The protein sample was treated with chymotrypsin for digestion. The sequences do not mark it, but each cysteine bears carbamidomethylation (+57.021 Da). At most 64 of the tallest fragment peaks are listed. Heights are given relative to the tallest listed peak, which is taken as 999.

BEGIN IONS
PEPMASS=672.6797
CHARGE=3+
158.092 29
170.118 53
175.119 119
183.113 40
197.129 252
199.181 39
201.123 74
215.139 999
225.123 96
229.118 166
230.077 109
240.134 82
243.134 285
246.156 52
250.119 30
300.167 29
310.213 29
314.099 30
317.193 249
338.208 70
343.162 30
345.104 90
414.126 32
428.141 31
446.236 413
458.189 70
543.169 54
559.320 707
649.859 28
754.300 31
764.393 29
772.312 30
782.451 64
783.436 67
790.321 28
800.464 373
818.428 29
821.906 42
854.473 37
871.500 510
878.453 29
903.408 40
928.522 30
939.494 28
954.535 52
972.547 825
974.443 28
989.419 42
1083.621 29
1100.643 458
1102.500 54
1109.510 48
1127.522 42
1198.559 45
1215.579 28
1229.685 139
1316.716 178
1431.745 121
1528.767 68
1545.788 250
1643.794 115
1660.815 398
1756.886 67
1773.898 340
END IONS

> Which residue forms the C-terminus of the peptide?
Arginine (R).

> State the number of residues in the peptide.
Peptide length = 18 residues.

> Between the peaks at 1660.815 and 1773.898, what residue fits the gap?
The gap is 113.083, which matches leucine or isoleucine (L/I), residue mass 113.084.

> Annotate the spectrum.
175.12  y1
246.16  y2
317.19  y3
446.24  y4
559.32  y5
800.46  y7
871.50  y8
972.55  y9
1100.64  y10
1229.69  y11
1316.72  y12
1431.75  y13
1545.79  y14
1660.82  y15
1773.90  y16
243.13  b2
158.09  y1-17
300.17  y3-17
782.45  y7-18
783.44  y7-17
854.47  y8-17
954.54  y9-18
1083.62  y10-17
649.86  y12-18^2
1528.77  y14-17
764.39  y14-18^2
1643.79  y15-17
821.91  y15-18^2
1756.89  y16-17
878.45  y16-18^2
225.12  b2-18
338.21  b3-18
1127.52  b10-18
1198.56  b11-18
215.14  a2
201.12  internal-LD-28
229.12  internal-LD
230.08  internal-DN
343.16  internal-LDN
345.10  internal-DND
458.19  internal-LDND

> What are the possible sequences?
EILDNDSEKTAQIIEAAR (0.99)

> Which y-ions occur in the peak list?
y1, y2, y3, y4, y5, y7, y8, y9, y10, y11, y12, y13, y14, y15 and y16.

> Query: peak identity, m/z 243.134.
Ion b2 is the peak at m/z 243.134: the first 2 residues (EI), charge 1+.